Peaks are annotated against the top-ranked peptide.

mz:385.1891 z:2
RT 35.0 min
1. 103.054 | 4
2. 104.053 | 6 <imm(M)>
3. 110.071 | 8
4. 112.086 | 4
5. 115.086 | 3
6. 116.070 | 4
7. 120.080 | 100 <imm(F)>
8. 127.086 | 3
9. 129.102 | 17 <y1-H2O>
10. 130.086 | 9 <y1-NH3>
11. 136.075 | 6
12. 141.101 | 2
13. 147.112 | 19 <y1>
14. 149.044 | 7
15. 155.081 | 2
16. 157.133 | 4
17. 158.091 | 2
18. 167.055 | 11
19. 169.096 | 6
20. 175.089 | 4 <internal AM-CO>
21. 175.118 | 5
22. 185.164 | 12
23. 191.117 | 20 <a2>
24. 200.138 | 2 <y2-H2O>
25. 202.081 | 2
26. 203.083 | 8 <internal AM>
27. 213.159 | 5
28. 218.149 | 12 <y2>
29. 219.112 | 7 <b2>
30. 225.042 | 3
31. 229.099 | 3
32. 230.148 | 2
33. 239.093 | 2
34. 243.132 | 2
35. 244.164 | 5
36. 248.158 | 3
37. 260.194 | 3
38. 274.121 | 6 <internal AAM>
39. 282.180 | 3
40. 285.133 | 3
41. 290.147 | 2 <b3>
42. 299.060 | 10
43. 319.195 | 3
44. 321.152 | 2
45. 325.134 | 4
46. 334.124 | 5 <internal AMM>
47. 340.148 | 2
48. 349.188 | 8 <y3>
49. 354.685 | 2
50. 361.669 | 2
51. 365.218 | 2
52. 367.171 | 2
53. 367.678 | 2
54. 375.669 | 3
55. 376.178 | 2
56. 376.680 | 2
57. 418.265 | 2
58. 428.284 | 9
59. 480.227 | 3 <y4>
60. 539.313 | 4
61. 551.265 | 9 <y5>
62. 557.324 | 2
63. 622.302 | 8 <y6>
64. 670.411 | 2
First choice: FAAMMAK, probability 99%
Formula: C34H56N8O8S2; Precursor mass error: -3.4 ppm; Bond coverage: 6 of 6; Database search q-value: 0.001; Precursor neutral mass: 768.364 Da

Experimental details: Proteins were digested with trypsin. Acquired on Q Exactive with HCD.